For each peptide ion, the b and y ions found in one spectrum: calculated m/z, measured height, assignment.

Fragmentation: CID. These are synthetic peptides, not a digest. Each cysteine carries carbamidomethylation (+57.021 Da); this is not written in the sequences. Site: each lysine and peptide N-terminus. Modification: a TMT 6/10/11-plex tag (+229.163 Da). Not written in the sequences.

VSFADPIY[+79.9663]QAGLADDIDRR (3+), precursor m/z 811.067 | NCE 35
```
    280.169   6 y4++
    329.239   7 b1
    331.220   12 y2
    337.683   11 y5++
    395.196   2 y6++
    416.271   3 b2
    430.715   3 y7++
    446.247   2 y3
    487.257   3 y8++
    515.767   8 y9++
    551.286   5 y10++
    559.331   4 y4
    563.339   4 b3
    615.315   6 y11++
    634.376   8 b4
    674.358   6 y5
    736.830   5 y12++
    749.403   100 b5
    789.385   22 y6
    793.372   42 y13++
    841.898   92 y14++
    846.456   3 b6
    860.422   2 y7
    899.412   6 y15++
    934.931   5 y16++
    959.540   11 b7
    973.506   2 y8
    1008.465   3 y17++
    1030.528   3 y9
    1051.981   4 y18++
    1101.565   5 y10
    1129.041   5 b18++
    1202.570   6 b8
    1229.623   1 y11
    1330.628   4 b9
    1401.665   4 b10
    1458.687   2 b11
    1472.653   1 y12
    1571.771   2 b12
    1642.808   1 b13
    1757.835   2 b14
    1872.862   1 b15
```

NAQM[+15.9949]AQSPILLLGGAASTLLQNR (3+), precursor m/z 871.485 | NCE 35
```
    289.162   11 y2
    344.213   12 b1
    415.250   5 b2
    416.238   5 y7++
    417.220   29 y3
    487.275   9 y9++
    515.786   5 y10++
    530.305   67 y4
    543.309   9 b3
    544.296   11 y11++
    600.838   8 y12++
    643.389   35 y5
    657.380   12 y13++
    690.344   18 b4
    713.922   11 y14++
    744.436   27 y6
    761.381   14 b5
    770.464   24 y15++
    818.991   18 y16++
    831.468   61 y7
    889.440   21 b6
    902.505   24 y8
    926.536   8 y18++
    962.055   5 y19++
    973.543   14 y9
    976.472   33 b7
    1030.564   26 y10
    1073.525   5 b8
    1087.585   26 y11
    1099.602   100 y21++
    1135.120   12 y22++
    1186.609   14 b9
    1200.670   6 y12
    1299.693   8 b10
    1313.754   2 y13
    1412.777   6 b11
    1525.861   6 b12
    1539.922   2 y15
    1582.882   5 b13
```

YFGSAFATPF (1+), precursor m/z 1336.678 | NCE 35
```
    540.302   2 b2
    597.323   2 b3
    684.355   6 b4
    755.393   11 b5
    902.461   22 b6
    944.451   2 y9
    973.498   42 b7
    1074.546   100 b8
    1171.599   7 b9
```

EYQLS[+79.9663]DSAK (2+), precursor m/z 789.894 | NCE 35
```
    359.213   15 b1
    376.276   33 y1
    447.313   14 y2
    522.276   15 b2
    529.260   7 y7++
    534.345   100 y3
    649.372   42 y4
    650.335   30 b3
    763.419   75 b4
    816.370   8 y5
    929.454   5 y6
    930.417   1 b5
    1045.444   41 b6
    1057.513   1 y7
    1132.476   5 b7
    1203.513   10 b8
    1220.576   10 y8
```

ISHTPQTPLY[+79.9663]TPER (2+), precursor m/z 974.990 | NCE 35
```
    304.162   1 y2
    343.254   21 b1
    401.214   16 y3
    430.286   19 b2
    497.780   3 b7++
    502.262   13 y4
    528.742   3 y8++
    546.306   4 b8++
    567.345   20 b3
    592.771   6 y9++
    602.848   3 b9++
    641.297   8 y10++
    668.393   54 b4
    691.821   5 y11++
    724.363   5 b10++
    745.292   14 y5
    760.351   8 y12++
    765.446   8 b5
    774.887   9 b11++
    803.867   15 y13++
    823.413   7 b12++
    858.376   10 y6
    887.934   29 b13++
    893.504   39 b6
    955.428   39 y7
    994.552   12 b7
    1056.476   27 y8
    1091.605   2 b8
    1184.535   12 y9
    1204.689   8 b9
    1281.588   100 y10
    1382.635   15 y11
    1447.718   11 b10
    1519.694   8 y12
    1548.766   7 b11
    1606.726   16 y13
    1645.819   2 b12
    1774.861   18 b13
```

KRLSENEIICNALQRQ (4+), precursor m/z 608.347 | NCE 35
```
    248.515   2 b2+++
    303.178   8 y2
    358.234   1 b5+++
    365.204   1 y6++
    431.236   20 y3
    439.263   14 b7+++
    445.219   7 y7++
    472.326   2 b4++
    476.957   44 b8+++
    501.761   7 y8++
    514.652   56 b9+++
    536.848   3 b5++
    544.320   35 y4
    567.996   19 b10+++
    587.428   6 b1
    593.869   6 b6++
    615.357   7 y5
    629.689   31 b12+++
    658.390   21 b7++
    667.384   17 b13+++
    710.070   20 b14+++
    714.932   51 b8++
    729.400   16 y6
    743.529   2 b2
    744.367   1 y12++
    762.104   100 b15+++
    771.474   47 b9++
    787.883   1 y13++
    851.490   4 b10++
    856.613   1 b3
    889.431   13 y7
    908.511   6 b11++
    944.030   12 b12++
    1000.572   1 b13++
    1002.515   4 y8
```

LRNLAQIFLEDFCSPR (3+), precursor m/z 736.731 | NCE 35
```
    250.181   1 b2++
    272.172   3 y2
    307.203   3 b3++
    359.204   4 y3
    363.745   2 b4++
    391.169   4 y6++
    399.263   5 b5++
    455.690   1 y7++
    463.293   41 b6++
    512.232   1 y8++
    519.234   38 y4
    585.766   2 y9++
    593.369   70 b8++
    649.911   35 b9++
    666.303   64 y5
    706.337   8 y11++
    714.432   34 b10++
    726.482   4 b4
    771.946   100 b11++
    781.330   27 y6
    797.519   7 b5
    798.398   3 y13++
    845.480   8 b12++
    910.372   39 y7
    925.578   25 b6
    933.470   2 y15++
    969.011   7 b14++
    1017.538   3 b15++
    1023.456   27 y8
    1038.662   11 b7
    1170.525   22 y9
    1185.731   6 b8
    1283.609   5 y10
    1298.815   1 b9
```

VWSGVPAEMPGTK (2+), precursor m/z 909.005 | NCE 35
```
    329.239   9 b1
    376.276   5 y1
    477.323   3 y2
    515.318   9 b2
    534.345   3 y3
    602.350   10 b3
    631.398   55 y4
    659.371   36 b4
    744.890   2 y12++
    758.440   78 b5
    762.438   22 y5
    855.493   1 b6
    891.481   5 y6
    926.530   3 b7
    962.518   3 y7
    1055.572   17 b8
    1059.571   100 y8
    1158.639   5 y9
    1186.613   18 b9
    1215.661   9 y10
    1302.693   9 y11
    1441.735   2 b12
    1488.772   11 y12
```

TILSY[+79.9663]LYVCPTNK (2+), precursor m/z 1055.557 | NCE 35
```
    331.218   5 b1
    376.276   44 y1
    444.302   20 b2
    474.263   5 y6++
    490.319   7 y2
    555.794   2 y7++
    557.386   23 b3
    591.366   4 y3
    612.336   4 y8++
    644.418   15 b4
    688.419   72 y4
    733.851   7 y9++
    833.909   14 y11++
    848.450   100 y5
    887.448   21 b5
    890.451   21 y12++
    947.518   41 y6
    1000.532   79 b6
    1110.582   49 y7
    1163.595   42 b7
    1223.666   27 y8
    1262.663   69 b8
    1422.694   19 b9
    1466.695   9 y9
    1519.747   8 b10
    1553.727   23 y10
    1620.795   6 b11
    1666.811   19 y11
    1734.838   16 b12
    1779.895   10 y12
```